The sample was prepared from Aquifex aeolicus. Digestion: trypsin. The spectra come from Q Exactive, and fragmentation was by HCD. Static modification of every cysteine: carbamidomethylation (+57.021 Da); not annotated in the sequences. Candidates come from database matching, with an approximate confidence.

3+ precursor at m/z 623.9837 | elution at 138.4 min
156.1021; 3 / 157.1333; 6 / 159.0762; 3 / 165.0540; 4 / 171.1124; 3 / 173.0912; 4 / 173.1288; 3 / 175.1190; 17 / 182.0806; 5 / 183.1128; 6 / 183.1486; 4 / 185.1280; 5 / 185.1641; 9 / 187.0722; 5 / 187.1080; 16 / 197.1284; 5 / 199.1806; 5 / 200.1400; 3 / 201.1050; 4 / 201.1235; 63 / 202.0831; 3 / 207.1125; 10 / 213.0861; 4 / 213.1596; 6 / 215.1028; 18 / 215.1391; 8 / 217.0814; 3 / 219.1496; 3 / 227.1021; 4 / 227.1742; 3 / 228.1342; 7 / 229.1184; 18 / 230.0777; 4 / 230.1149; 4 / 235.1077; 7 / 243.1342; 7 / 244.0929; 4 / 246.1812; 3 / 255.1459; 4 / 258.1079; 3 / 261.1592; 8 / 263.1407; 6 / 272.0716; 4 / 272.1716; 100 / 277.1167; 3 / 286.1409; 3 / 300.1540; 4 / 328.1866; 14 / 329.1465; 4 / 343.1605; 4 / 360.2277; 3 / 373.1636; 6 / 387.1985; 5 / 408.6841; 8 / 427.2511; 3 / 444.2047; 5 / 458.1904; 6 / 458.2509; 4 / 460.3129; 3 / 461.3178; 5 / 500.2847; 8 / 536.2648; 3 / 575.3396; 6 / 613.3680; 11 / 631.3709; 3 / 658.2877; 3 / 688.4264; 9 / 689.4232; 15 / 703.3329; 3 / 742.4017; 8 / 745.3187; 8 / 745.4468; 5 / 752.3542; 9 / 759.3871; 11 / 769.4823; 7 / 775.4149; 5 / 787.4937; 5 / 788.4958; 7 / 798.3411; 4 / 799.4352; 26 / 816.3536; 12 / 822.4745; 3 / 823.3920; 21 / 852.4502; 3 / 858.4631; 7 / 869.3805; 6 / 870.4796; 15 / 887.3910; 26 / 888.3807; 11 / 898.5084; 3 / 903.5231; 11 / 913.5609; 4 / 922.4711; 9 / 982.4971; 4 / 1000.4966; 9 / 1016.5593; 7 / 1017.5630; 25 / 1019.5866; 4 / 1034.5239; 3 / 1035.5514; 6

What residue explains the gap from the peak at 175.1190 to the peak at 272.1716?
The observed gap, 97.0526, agrees with the residue mass of proline (P), 97.0528.

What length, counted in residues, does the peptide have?
Peptide length = 18 residues.

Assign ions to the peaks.
y1	175.1190
y2	272.1716
y3	387.1985
y4	500.2847
y5	613.3680
y6	742.4017
y7	799.4352
y8	870.4796
b7	745.3187
b8	816.3536
b9	887.3910
y2-NH3	255.1459
y8-H2O	852.4502
b8-H2O	798.3411
b9-H2O	869.3805
a3	286.1409
AGE internal	258.1079
GEI internal	300.1540
PETCVA internal	658.2877

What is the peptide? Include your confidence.
1. SPETCVAAAIAGEIIDPR: 98%

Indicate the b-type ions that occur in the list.
b7, b8 and b9.

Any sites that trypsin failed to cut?
There are none.